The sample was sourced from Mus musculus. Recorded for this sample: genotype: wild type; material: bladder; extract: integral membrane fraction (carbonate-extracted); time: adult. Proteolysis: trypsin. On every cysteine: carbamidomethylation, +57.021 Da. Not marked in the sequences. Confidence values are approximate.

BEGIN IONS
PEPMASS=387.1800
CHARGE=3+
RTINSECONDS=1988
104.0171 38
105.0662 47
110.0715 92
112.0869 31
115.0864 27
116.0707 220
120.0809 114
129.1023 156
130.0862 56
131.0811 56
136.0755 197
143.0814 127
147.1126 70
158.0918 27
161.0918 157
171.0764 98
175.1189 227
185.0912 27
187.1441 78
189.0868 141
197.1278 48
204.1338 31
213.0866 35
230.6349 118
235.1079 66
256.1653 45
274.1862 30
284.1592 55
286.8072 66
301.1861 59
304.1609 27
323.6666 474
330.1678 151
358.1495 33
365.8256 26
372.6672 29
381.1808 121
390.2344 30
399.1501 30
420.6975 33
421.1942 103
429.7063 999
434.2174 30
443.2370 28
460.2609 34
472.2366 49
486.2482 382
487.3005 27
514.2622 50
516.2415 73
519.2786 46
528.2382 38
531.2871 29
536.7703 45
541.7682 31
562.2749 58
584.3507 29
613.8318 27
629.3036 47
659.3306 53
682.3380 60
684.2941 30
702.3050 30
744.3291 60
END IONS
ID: SQDFYEKDK
Match confidence: 0.90
Modifications: none
Theoretical neutral mass: 1158.5193 Da
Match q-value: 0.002
Source protein: NADH dehydrogenase [ubiquinone] 1 alpha subcomplex assembly factor 2 (Ndufaf2, Q59J78)
Location: 102-110
Order taken from the database: S1-F4, K7-D8
Peaks accounted for: imm F 120.0809; y1-H2O 129.1023; y1-NH3 130.0862; imm Y 136.0755; y1 147.1126; precursor-H2O+++ 381.1808; y3 390.2344; y4 519.2786; y8-NH3++ 528.2382; y5 682.3380